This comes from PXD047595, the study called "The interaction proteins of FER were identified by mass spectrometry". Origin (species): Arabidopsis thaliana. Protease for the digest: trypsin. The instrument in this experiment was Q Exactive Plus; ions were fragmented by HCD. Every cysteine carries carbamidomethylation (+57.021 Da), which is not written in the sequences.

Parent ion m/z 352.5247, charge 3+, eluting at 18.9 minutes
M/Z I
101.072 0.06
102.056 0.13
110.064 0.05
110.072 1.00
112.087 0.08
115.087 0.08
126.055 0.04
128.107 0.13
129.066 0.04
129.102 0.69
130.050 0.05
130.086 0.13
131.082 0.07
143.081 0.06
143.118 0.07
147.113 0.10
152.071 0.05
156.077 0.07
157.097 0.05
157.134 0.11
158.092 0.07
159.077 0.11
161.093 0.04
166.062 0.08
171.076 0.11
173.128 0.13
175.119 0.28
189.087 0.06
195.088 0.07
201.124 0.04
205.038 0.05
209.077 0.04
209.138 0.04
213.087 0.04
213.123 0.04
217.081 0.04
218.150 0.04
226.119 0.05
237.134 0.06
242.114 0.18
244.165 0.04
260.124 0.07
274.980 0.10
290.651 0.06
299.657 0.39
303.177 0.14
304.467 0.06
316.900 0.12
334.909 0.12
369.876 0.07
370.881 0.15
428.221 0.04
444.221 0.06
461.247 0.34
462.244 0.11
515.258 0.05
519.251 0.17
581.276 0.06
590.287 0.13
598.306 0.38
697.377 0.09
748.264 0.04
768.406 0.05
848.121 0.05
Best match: VTSAVHGTQR (prob. 99%)
Formula: C43H74N16O15
Calculated mass: 1054.5520 Da
Backbone bonds with an ion: 7 of 9
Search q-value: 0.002
Observed mass: 1054.552 Da
Peak labels: 101.072: imm Q, 110.072: imm H, 112.087: imm R-NH3, 131.082: internal SA-CO, 158.092: y(1)-NH3, 159.077: internal SA, 161.093: internal TS-CO, 171.076: internal TS-H2O, 173.128: a(2), 175.119: y(1), 189.087: internal TS, 195.088: internal HG, 201.124: b(2), 209.138: internal VH-CO, 237.134: internal VH, 242.114: internal TSA-H2O, 260.124: internal TSA, 290.651: y(5)-H2O++, 299.657: y(5)++, 303.177: y(2), 428.221: y(8)++, 444.221: y(4)-NH3, 461.247: y(4), 581.276: y(5)-NH3, 598.306: y(5), 697.377: y(6), 768.406: y(7)